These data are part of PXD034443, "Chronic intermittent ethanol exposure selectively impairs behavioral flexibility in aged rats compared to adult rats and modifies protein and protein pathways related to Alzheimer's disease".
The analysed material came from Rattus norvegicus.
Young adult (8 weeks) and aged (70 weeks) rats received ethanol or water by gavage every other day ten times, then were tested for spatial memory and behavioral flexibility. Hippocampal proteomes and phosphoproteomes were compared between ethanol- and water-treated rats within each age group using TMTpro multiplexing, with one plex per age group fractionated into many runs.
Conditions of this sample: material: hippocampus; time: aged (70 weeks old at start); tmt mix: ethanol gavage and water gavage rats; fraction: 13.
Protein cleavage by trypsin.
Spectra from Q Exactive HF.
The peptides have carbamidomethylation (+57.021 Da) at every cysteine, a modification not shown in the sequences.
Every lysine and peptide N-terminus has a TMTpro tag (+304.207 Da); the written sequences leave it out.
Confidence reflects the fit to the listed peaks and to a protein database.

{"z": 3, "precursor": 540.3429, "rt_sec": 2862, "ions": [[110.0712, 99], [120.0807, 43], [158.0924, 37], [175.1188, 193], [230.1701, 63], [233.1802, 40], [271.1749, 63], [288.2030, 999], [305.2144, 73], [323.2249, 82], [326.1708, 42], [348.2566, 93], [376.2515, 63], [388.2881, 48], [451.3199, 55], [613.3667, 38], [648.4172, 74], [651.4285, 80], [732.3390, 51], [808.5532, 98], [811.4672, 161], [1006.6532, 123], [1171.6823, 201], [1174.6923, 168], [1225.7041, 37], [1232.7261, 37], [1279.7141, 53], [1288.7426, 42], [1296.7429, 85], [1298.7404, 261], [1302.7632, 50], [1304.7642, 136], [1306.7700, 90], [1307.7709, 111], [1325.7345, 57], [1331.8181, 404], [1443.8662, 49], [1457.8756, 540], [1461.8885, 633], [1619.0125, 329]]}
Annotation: {"175.12": "y1 +R", "288.20": "y2 +L", "613.37": "y5 +PLD", "811.47": "y7 +PT", "376.25": "b1 +A", "808.55": "b2 +K", "1006.65": "b4 +PT", "1331.82": "b7 +PLD", "158.09": "y1-NH3", "271.17": "y2-NH3", "348.26": "a1", "1619.01": "precursor", "326.17": "internal PLD", "305.21": "cleaved tag"}
Top candidate: AKPTPLDLR
Match confidence: almost certain
Modifications: only the fixed ones | Chemical formula: C61[13C]14H129N15[15N]4O19 | Precursor error: +0.3 ppm | Share of listed intensity explained: 46%